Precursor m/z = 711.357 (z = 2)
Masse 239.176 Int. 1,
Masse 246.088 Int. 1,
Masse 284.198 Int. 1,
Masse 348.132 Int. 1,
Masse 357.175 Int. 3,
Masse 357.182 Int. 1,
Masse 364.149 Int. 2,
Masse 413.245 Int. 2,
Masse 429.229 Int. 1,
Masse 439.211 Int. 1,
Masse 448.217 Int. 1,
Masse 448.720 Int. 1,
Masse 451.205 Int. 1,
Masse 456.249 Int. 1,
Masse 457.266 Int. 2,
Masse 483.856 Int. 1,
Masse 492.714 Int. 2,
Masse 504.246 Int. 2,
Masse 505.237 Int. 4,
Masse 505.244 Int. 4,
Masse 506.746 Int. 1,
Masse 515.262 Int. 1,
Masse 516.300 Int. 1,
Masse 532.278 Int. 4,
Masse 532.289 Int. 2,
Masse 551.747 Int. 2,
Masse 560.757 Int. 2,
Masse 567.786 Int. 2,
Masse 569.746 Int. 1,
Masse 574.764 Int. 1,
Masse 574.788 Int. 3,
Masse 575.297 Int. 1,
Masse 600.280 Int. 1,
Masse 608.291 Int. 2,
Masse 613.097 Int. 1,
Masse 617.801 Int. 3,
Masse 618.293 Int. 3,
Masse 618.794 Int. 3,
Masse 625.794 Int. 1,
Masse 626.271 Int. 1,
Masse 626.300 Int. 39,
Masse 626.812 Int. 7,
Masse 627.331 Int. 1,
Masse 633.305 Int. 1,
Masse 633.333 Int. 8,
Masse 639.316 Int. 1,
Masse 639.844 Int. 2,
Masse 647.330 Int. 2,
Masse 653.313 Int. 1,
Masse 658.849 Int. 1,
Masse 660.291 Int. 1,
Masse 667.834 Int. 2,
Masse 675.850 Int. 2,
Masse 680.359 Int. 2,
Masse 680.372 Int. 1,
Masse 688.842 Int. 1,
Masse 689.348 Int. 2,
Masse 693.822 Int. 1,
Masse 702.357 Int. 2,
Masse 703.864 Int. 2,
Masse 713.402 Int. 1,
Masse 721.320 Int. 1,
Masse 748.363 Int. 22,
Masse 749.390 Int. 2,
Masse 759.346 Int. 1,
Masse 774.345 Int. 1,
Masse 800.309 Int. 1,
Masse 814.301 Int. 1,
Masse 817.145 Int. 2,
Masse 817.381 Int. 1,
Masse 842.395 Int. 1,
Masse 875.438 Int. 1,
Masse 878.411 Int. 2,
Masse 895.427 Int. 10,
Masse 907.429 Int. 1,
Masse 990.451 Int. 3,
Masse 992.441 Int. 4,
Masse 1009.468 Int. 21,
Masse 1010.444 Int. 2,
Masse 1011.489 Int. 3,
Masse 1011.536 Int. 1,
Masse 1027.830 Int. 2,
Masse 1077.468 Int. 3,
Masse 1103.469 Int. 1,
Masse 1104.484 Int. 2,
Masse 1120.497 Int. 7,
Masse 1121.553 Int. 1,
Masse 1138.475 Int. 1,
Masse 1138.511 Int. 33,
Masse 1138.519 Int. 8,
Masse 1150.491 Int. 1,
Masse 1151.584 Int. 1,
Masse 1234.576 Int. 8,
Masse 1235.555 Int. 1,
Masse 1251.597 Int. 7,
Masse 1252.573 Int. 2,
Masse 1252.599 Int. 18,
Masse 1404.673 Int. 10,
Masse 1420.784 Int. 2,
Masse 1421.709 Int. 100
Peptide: AVIENFDTNKDR
Est. probability: 99%
Cleavages seen: 7 of 11
Order not fixed by the main ion series: A1-V2, N9-R12
Ions assigned: 284.20 b3, 357.18 int(IEN), 364.15 int(FDT), 413.25 b4, 439.21 y7-H2O++, 448.22 y7++, 448.72 y7++ isotope, 456.25 int(VIEN), 504.25 int(IENF), 505.24 y8++, 515.26 y4-NH3, 532.29 y4, 560.76 y9-H2O++, 626.30 y10++, 633.33 y5, 702.36 prec-H2O++, 748.36 y6, 878.41 y7-NH3, 895.43 y7, 992.44 y8-NH3, 1009.47 y8, 1120.50 y9-H2O, 1138.51 y9, 1234.58 y10-NH3, 1251.60 y10, 1421.71 prec

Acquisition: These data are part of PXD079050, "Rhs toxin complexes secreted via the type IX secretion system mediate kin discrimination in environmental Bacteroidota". Sample: Chryseobacterium nematophagum. Cleavage enzyme: trypsin. Data were collected on timsTOF HT.